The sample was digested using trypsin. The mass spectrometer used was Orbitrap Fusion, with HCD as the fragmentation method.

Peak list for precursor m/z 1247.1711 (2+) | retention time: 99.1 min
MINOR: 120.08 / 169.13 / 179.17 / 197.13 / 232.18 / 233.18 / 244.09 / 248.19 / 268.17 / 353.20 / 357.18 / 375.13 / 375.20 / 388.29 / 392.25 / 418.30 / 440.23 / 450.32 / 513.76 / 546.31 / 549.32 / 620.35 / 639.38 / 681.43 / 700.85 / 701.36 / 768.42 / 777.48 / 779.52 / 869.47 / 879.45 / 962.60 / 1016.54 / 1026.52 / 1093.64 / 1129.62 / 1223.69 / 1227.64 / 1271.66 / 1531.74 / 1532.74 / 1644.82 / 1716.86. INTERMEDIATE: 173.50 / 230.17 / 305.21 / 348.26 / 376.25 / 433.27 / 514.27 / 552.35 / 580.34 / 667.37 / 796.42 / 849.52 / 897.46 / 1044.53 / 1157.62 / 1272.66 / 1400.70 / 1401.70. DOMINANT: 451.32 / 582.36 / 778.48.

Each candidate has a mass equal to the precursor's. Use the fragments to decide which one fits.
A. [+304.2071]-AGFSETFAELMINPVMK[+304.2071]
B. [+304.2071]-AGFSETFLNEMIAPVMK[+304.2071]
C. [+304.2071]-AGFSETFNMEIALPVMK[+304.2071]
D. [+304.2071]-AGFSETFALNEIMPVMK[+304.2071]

B
b and y ions matched: 11 for A, 19 for B, 13 for C and 11 for D.

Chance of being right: 0.99
Explained peaks: 778.48: y4, 451.32: y1, 582.36: y2, 849.52: y5, 376.25: b1, 305.21: tag ion, 897.46: b6, 580.34: b3, 796.42: b5, 348.26: a1, 1044.53: b7, 433.27: b2, 667.37: b4, 1157.62: b8, 1401.70: b10 isotope, 1400.70: b10, 552.35: a3, 1272.66: b9 isotope, 1532.74: b11 isotope, 1026.52: b7-H2O, 1016.54: a7, 879.45: b6-H2O, 1271.66: b9, 120.08: immonium F, 681.43: y3, 1531.74: b11, 197.13: int(PV), 962.60: y6, 357.18: int(LNE), 244.09: int(NE), 869.47: a6, 169.13: int(PV-CO), 1644.82: b12, 768.42: a5, 1093.64: y7, 375.13: int(NEM), 1129.62: a8, 375.20: int(FLN), 639.38: a4, 268.17: int(APV)